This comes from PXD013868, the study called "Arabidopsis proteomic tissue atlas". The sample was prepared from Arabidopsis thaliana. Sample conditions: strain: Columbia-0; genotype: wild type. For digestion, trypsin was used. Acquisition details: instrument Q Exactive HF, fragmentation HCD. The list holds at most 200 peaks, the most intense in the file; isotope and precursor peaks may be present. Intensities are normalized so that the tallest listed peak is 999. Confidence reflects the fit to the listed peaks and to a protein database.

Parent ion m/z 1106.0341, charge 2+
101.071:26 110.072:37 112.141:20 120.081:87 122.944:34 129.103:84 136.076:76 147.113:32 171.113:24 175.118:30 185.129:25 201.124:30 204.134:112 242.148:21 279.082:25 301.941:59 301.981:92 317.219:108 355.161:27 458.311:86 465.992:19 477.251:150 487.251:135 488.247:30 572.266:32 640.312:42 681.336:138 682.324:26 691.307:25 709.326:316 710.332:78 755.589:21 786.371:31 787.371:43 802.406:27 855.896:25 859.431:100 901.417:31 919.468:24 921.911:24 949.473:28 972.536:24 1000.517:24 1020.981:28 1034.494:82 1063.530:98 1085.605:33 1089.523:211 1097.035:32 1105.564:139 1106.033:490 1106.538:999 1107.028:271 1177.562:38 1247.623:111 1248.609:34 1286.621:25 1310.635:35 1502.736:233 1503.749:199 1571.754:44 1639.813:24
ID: AVQSDAHPLDYLNFYC[Carbamidomethyl]LGK
Chance of being right: 0.99
Modifications: carbamidomethylation on C16 | Formula: C100H147N25O30S | Monoisotopic mass: 2210.0466 Da | Precursor mass error: +3.2 ppm | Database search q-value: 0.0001 | Measured neutral mass: 2210.054 Da
Ion assignments: y1 at 147.113, y2 at 204.134, y3 at 317.219, y4 at 477.251, y5 at 640.312, y6 at 787.371, y7 at 901.417, y9 at 1177.562, y12 at 1502.736, y13 at 1639.813, y17²⁺ at 1020.981, b2 at 171.113, b6 at 572.266, b7 at 709.326, b9 at 919.468, b10 at 1034.494, b12 at 1310.635, b14 at 1571.754, b14²⁺ at 786.371, y1-H2O at 129.103, b7-H2O at 691.307, parent-H2O²⁺ at 1097.035, parent²⁺ at 1106.033, Imm-Q at 101.071, Imm-H at 110.072, Imm-F at 120.081, Imm-Y at 136.076, b7 isotope at 710.332, parent²⁺ isotope at 1106.538, y12 isotope at 1503.749